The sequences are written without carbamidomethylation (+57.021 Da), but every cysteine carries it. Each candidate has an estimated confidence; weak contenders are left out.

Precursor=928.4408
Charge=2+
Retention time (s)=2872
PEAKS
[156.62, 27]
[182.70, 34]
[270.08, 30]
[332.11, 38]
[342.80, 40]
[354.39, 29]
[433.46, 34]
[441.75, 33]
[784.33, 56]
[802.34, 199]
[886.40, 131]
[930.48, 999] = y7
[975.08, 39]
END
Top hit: TGRHSSGQDKPHETYR
Est. probability: 0.60
Precursor neutral mass: 1854.867 Da

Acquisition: The biological material was derived from Homo sapiens. Sample conditions: material: retinal pigment epithelium, organelle-enriched fraction; clinical group: early AMD (Minnesota Grading System stage 2). The proteins had been digested by trypsin. MS used: Orbitrap Fusion Lumos.